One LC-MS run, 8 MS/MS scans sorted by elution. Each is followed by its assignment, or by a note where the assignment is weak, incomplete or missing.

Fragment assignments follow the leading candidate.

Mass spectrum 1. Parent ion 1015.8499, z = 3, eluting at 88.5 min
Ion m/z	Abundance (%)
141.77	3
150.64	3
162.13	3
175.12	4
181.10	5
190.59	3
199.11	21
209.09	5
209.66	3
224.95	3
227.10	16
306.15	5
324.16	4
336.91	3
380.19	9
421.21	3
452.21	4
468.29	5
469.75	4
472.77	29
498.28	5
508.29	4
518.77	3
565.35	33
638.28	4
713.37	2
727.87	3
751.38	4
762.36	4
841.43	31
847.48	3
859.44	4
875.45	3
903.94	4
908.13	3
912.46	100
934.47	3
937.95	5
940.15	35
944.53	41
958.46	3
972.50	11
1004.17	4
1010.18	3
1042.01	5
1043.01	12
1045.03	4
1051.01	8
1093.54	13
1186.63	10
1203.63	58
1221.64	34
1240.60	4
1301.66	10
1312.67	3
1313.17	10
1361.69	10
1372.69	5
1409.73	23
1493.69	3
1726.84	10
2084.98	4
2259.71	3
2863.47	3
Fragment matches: 175.12 [y1+]; 199.11 [a2+]; 209.09 [b2-H2O+]; 227.10 [b2+]; 306.15 [b3-H2O+]; 324.16 [b3+]; 380.19 [internal PGPQ]; 421.21 [b4+]; 452.21 [internal PPEQ]; 468.29 [y4+]; 469.75 [b9-H2O++]; 472.77 [y9++]; 508.29 [y10++]; 565.35 [y5+]; 638.28 [internal PPEQAD]; 713.37 [b7-H2O+]; 841.43 [b8-H2O+]; 847.48 [y8+]; 859.44 [b8+]; 903.94 [y18-NH3++]; 912.46 [y18++]; 940.15 [y28+++]; 944.53 [y9+]; 958.46 [b19++]; 972.50 [y29+++]; 1042.01 [b21-H2O++]; 1045.03 [y21++]; 1051.01 [b21++]; 1093.54 [y22++]; 1186.63 [y12+]; 1203.63 [b12-H2O+]; 1221.64 [b12+]; 1240.60 [b25++]; 1301.66 [y13+]; 1312.67 [y26++]; 1313.17 [y26++ M+1]; 1372.69 [y14+]; 1409.73 [y28++]; 1726.84 [y17+]
Candidate sequences:
* EPPPPGRQPPPAPPEQADGNAPGPQPPPVR with an M+1 precursor	90%

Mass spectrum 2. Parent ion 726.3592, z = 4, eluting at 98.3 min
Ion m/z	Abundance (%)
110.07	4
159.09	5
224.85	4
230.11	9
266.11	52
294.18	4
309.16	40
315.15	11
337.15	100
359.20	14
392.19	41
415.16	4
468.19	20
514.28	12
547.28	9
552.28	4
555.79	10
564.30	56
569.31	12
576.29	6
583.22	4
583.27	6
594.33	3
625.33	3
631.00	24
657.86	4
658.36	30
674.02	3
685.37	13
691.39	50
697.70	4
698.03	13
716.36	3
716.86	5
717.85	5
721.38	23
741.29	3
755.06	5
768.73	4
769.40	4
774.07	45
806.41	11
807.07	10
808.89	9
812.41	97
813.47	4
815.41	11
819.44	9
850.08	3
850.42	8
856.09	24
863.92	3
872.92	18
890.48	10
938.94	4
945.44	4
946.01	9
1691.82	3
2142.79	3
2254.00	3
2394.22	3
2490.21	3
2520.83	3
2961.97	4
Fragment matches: 110.07 [immonium H]; 230.11 [internal GTA]; 266.11 [b3+]; 309.16 [a4+]; 337.15 [b4+]; 415.16 [internal PAMD]; 468.19 [b5+]; 514.28 [y9++]; 583.22 [b6+]; 594.33 [y5+]; 631.00 [y18+++]; 674.02 [y19+++]; 691.39 [y6+]; 697.70 [y20+++]; 721.38 [y21+++]; 741.29 [b8+]; 755.06 [y22+++]; 774.07 [y23+++]; 812.41 [y24+++]; 819.44 [y7+]; 856.09 [y25+++]; 890.48 [y8+]; 946.01 [y18++]
Candidate sequences:
* [Gln->pyro-Glu]-QGPAMDGTAAEPRPGAGSLQHAQPPPQPR	99%

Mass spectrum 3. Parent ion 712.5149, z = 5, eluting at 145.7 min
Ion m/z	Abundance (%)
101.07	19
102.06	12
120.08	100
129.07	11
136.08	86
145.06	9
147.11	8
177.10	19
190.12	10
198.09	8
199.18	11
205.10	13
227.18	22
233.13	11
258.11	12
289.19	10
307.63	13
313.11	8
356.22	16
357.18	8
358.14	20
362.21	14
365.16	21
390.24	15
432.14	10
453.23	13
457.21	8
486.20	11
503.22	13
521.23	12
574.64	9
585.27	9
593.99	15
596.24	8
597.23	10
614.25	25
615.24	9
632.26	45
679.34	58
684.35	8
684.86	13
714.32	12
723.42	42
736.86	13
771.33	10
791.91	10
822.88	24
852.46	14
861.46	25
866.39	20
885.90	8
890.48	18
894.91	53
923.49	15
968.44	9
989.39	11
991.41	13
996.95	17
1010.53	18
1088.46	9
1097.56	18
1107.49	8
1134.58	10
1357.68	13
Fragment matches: 101.07 [a1+]; 102.06 [immonium E]; 120.08 [immonium F]; 136.08 [immonium Y]; 145.06 [internal GS]; 147.11 [y1+]; 177.10 [internal GF-CO]; 205.10 [internal GF]; 258.11 [internal QE]; 313.11 [b4-NH3+]; 357.18 [internal EVQ]; 358.14 [internal PME]; 362.21 [y7++]; 390.24 [y4+]; 453.23 [y13+++]; 457.21 [internal PMEV]; 486.20 [b6-H2O+]; 585.27 [internal PMEVQ]; 614.25 [b7-H2O+]; 632.26 [b7+]; 679.34 [y13++]; 714.32 [internal PMEVQE]; 723.42 [y7+]; 736.86 [y14++]; 822.88 [y16++]; 852.46 [y8+]; 866.39 [y17++]; 885.90 [y18-H2O++]; 894.91 [y18++]; 923.49 [y9+]; 968.44 [y19++]; 989.39 [b10+]; 996.95 [y20++]; 1010.53 [y10+]; 1088.46 [b11+]; 1097.56 [y11+]; 1357.68 [y13+]
Candidate sequences:
* QGSGSSQPMEVQEGYGFGSGDDPYSSAEPHVSGVK with an M+1 precursor	90%

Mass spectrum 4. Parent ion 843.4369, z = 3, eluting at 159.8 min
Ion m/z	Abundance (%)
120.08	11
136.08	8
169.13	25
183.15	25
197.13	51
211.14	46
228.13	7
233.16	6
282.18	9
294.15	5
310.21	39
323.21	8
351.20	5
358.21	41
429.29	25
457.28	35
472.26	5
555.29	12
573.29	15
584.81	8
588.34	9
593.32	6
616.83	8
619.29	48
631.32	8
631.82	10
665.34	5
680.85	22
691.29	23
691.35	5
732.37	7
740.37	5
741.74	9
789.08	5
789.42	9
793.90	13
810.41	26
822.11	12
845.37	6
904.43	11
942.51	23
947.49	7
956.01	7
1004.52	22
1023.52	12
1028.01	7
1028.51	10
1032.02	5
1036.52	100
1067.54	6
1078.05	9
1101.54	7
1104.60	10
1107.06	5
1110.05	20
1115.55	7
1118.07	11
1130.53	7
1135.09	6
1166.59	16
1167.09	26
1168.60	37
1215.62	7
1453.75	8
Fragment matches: 120.08 [immonium F]; 169.13 [a2+]; 183.15 [internal PL-CO]; 197.13 [b2+]; 211.14 [internal PL]; 294.15 [y2+]; 310.21 [b3+]; 358.21 [internal PLF]; 429.29 [a4+]; 457.28 [b4+]; 555.29 [y5-CH4SO+]; 584.81 [y10++]; 616.83 [b11++]; 619.29 [y5+]; 680.85 [b12++]; 732.37 [y6+]; 740.37 [y19+++]; 793.90 [b14++]; 810.41 [y21+++]; 822.11 [precursor-CH4SO+++]; 942.51 [y8+]; 1004.52 [y18-CH4SO++]; 1028.01 [y18-NH3++]; 1028.51 [y18-NH3++ M+1]; 1036.52 [y18++]; 1078.05 [y19-CH4SO++]; 1101.54 [y19-NH3++]; 1110.05 [y19++]; 1118.07 [b20++]; 1166.59 [y20++]; 1167.09 [y20++ M+1]; 1168.60 [y10+]; 1215.62 [b11-NH3+]
Candidate sequences:
* VPLFPENGLHQQPEPLLPNNM[Oxidation]K	90%

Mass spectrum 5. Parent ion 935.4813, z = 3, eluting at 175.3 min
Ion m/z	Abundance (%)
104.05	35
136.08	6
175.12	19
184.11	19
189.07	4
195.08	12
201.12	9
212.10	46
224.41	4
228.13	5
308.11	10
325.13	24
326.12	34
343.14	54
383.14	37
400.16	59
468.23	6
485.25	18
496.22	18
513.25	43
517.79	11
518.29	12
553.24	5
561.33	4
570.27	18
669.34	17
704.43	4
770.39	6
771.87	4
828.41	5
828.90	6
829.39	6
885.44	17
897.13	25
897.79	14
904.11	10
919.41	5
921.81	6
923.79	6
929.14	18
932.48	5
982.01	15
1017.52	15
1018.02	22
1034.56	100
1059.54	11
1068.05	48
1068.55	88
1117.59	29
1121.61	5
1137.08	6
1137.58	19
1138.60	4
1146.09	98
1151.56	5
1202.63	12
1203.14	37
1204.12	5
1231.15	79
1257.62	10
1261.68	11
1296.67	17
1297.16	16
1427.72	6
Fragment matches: 104.05 [immonium M]; 175.12 [y1+]; 184.11 [a2+]; 189.07 [internal MG]; 195.08 [b2-NH3+]; 201.12 [internal VT]; 212.10 [b2+]; 228.13 [internal NI]; 325.13 [b3-H2O+]; 326.12 [b3-NH3+]; 343.14 [b3+]; 383.14 [b4-NH3+]; 400.16 [b4+]; 485.25 [a5+]; 496.22 [b5-NH3+]; 513.25 [b5+]; 517.79 [y9++]; 518.29 [y9++ M+1]; 553.24 [b6-NH3+]; 561.33 [y5+]; 570.27 [b6+]; 669.34 [b7+]; 770.39 [b8+]; 771.87 [b15++]; 828.90 [b16++]; 885.44 [b17++]; 897.13 [y25+++]; 929.14 [precursor-H2O+++]; 982.01 [y17++]; 1017.52 [y18++]; 1018.02 [y18++ M+1]; 1034.56 [y9+]; 1059.54 [y19-NH3++]; 1068.05 [y19++]; 1068.55 [y19++ M+1]; 1117.59 [y20++]; 1137.08 [y21-H2O++]; 1137.58 [y21-NH3++]; 1146.09 [y21++]; 1202.63 [y22++]; 1203.14 [y22++ M+1]; 1231.15 [y23++]; 1261.68 [y11+]; 1296.67 [y24++]
Candidate sequences:
* NPMGIGVTATNFTTHNIPQTFTTAIR with an M+1 precursor	90%

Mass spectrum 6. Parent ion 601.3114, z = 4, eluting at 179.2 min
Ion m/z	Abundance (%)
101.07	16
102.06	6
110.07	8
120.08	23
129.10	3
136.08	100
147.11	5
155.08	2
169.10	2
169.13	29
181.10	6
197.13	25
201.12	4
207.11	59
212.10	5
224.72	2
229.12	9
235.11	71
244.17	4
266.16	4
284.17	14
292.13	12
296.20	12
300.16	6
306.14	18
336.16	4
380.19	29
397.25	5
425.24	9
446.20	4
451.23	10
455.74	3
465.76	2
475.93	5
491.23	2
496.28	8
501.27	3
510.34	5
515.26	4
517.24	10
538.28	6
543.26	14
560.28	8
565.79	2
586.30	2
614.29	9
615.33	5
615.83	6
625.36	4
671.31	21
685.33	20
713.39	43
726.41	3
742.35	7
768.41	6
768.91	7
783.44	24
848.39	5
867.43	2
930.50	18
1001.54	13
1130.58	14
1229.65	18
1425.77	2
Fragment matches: 101.07 [immonium Q]; 102.06 [immonium E]; 110.07 [immonium H]; 120.08 [immonium F]; 129.10 [y1-H2O+]; 136.08 [immonium Y]; 147.11 [y1+]; 155.08 [internal PG]; 169.10 [internal AP]; 169.13 [internal PV-CO]; 197.13 [internal PV]; 201.12 [internal VE-CO]; 207.11 [a2+]; 212.10 [internal PGG]; 229.12 [internal VE]; 235.11 [b2+]; 266.16 [y2-H2O+]; 284.17 [y2+]; 292.13 [internal YQ]; 296.20 [internal PVV]; 300.16 [internal VEA]; 306.14 [b3+]; 380.19 [internal PGGPA]; 397.25 [y3+]; 425.24 [internal PVVE]; 465.76 [y8++]; 475.93 [y13+++]; 496.28 [internal PVVEA]; 501.27 [y9++]; 510.34 [y4+]; 517.24 [b6+]; 543.26 [internal PGGPAY]; 565.79 [y10++]; 586.30 [a7+]; 614.29 [b7+]; 615.33 [y11++]; 615.83 [y11++ M+1]; 625.36 [y5+]; 685.33 [b8+]; 713.39 [y13++]; 726.41 [y6+]; 768.41 [y14-H2O++]; 768.91 [y14-NH3++]; 783.44 [y7+]; 848.39 [b9+]; 930.50 [y8+]; 1001.54 [y9+]; 1130.58 [y10+]; 1229.65 [y11+]; 1425.77 [y13+]
Candidate sequences:
* AYAPGGPAYQPVVEAFGTDILHK with an M+1 precursor	90%

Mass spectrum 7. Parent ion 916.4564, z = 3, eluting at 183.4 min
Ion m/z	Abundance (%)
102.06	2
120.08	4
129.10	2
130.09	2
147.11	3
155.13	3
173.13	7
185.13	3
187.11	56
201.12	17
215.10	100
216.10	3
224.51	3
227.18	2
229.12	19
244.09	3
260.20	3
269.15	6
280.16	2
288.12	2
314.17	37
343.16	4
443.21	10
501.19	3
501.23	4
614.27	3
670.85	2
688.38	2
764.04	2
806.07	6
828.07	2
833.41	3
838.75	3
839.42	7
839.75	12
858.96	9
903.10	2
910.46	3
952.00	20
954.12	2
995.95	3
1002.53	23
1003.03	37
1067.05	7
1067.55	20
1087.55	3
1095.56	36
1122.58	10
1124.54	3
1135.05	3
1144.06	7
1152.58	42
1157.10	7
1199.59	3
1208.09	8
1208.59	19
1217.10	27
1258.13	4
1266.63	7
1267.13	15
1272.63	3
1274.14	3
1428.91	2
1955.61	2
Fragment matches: 102.06 [immonium E]; 129.10 [y1-H2O+]; 130.09 [y1-NH3+]; 147.11 [y1+]; 173.13 [internal LS-CO]; 185.13 [internal AL]; 187.11 [a2+]; 201.12 [internal LS]; 215.10 [b2+]; 216.10 [internal EN-CO]; 229.12 [internal VE]; 244.09 [internal EN]; 260.20 [y2+]; 288.12 [internal GET]; 314.17 [b3+]; 343.16 [internal VEN]; 443.21 [b4+]; 614.27 [b6+]; 858.96 [y15++]; 952.00 [y17++]; 1002.53 [y18++]; 1003.03 [y18++ M+1]; 1067.05 [y19++]; 1067.55 [y19++ M+1]; 1095.56 [y20++]; 1152.58 [y21++]; 1208.09 [y22-H2O++]; 1208.59 [y22-H2O++ M+1]; 1217.10 [y22++]; 1258.13 [y23-NH3++]; 1266.63 [y23++]; 1267.13 [y23++ M+1]
Candidate sequences:
* DVVENGETADQTLSLMEQLRGEALK with an M+1 precursor	90%

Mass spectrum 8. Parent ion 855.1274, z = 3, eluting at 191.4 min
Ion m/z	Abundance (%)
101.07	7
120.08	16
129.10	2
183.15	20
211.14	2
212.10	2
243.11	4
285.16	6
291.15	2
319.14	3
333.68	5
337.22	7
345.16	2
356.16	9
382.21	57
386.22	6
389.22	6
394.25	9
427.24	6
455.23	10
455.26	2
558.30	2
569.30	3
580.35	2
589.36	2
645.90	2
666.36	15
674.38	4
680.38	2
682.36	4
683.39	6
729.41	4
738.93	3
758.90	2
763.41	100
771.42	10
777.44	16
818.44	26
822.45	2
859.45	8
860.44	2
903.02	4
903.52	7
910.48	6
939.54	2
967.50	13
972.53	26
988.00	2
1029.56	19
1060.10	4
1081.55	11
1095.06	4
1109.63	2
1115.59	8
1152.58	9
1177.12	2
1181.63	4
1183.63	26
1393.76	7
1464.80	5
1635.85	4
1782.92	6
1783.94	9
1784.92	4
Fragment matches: 101.07 [a1+]; 120.08 [immonium F]; 129.10 [y1-H2O+]; 183.15 [internal PI-CO]; 211.14 [internal PI]; 212.10 [internal GPG]; 243.11 [internal ANG]; 285.16 [y7++]; 319.14 [internal NGF]; 333.68 [y8++]; 356.16 [b3-NH3+]; 382.21 [y9++]; 455.23 [b4-NH3+]; 455.26 [y5+]; 666.36 [y8+]; 758.90 [y17++]; 763.41 [y9+]; 818.44 [b17-NH3++]; 859.45 [b8-NH3+]; 910.48 [y10+]; 967.50 [y11+]; 972.53 [b9-NH3+]; 1029.56 [b10-NH3+]; 1081.55 [y12+]; 1152.58 [y13+]; 1183.63 [b12-NH3+]; 1393.76 [b14-NH3+]; 1464.80 [b15-NH3+]
Candidate sequences:
* QMLVPHGLLGPGPIANGFPPGGPGGPK with an M+1 precursor	65%
* Q[Deamidated]MLVPHGLLGPGPIANGFPPGGPGGPK	25%
The extra dalton could be deamidation or an isotope peak.

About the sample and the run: Sample source (organism): Homo sapiens. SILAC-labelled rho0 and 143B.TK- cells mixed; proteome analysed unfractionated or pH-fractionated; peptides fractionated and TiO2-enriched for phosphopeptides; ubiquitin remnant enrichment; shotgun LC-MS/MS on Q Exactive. Recorded for this sample: material: cells; strain: 143B.TK- and its rho0 derivative (mixed); method: SILAC labelling, Q Exactive; silac mix: rho0 cells versus parental 143B.TK- cells. Enzyme: trypsin. The experiment used HCD for fragmentation.